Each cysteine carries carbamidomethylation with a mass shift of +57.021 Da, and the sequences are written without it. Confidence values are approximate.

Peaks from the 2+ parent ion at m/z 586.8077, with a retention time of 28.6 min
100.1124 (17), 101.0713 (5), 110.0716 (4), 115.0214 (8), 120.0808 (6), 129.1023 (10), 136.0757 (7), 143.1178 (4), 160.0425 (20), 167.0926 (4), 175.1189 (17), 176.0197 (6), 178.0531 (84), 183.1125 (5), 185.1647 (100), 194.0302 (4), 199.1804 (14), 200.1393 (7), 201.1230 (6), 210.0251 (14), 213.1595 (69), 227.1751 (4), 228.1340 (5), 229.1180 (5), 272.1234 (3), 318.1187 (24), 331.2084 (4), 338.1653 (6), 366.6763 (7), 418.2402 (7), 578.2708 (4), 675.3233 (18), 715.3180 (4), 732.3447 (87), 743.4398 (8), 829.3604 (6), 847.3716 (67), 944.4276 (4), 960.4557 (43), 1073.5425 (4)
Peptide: VLIDGPCSGVR
Assignment confidence: high
Modified residues: only the fixed ones
Theoretical neutral mass: 1171.6019 Da
Precursor mass error: -0.9 ppm
Explained intensity: 66%
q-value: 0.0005
Neutral mass: 1171.601 Da
Peak assignments:
ion	m/z
y(1)	175.1189
a(2)	185.1647
internal-LI-CO	199.1804
internal-ID-CO	201.1230
b(2)	213.1595
internal-LI	227.1751
internal-ID	229.1180
y(3)	331.2084
y(6)^2+	338.1653
y(7)^2+	366.6763
y(4)	418.2402
y(5)	578.2708
y(6)	675.3233
y(7)-NH3	715.3180
y(7)	732.3447
y(8)-H2O	829.3604
y(8)	847.3716
y(9)	960.4557
y(10)	1073.5425

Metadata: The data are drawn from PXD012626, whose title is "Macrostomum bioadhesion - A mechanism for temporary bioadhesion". Sampled organism(s): Macrostomum lignano. Conditions of this sample: strain: DV1; material: adhesive footprints. The proteins were cleaved with trypsin. Note that the data were acquired on Q Exactive with HCD fragmentation.